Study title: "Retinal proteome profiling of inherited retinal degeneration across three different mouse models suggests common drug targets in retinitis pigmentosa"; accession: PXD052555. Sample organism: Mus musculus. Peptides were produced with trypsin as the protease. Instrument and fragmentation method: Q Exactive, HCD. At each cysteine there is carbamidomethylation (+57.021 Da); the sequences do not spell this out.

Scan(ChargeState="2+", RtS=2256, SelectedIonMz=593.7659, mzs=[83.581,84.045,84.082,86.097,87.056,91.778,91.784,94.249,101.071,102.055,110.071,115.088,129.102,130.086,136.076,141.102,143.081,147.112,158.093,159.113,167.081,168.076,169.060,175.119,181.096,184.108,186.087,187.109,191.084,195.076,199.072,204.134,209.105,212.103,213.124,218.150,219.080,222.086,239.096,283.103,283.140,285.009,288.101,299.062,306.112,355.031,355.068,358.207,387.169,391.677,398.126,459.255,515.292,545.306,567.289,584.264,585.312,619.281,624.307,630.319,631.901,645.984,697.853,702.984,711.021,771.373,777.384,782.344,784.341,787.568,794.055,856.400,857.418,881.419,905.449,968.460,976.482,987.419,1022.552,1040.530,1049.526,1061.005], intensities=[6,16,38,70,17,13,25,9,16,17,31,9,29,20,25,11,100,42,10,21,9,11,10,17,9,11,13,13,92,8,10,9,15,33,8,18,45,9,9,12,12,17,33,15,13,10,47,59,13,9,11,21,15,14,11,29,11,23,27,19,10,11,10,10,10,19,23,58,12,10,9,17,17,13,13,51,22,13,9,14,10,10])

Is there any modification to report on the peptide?
No reportable modification.

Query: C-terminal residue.
K, that is, lysine.

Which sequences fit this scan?
SMSVYCTPNK [high]

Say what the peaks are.
K-NH3 immonium = 84.082, N immonium = 87.056, y1-H2O = 129.102, y1-NH3 = 130.086, Y immonium = 136.076, y1 = 147.112, a2 = 191.084, b2 = 219.080, b3-H2O = 288.101, b3 = 306.112, y3 = 358.207, b4-H2O = 387.169, y6^2 = 391.677, y4 = 459.255, y5 = 619.281, y6 = 782.344, y7 = 881.419, y8 = 968.460

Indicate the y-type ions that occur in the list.
y1, y3, y4, y5, y6, y7 and y8.

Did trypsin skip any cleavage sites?
Zero.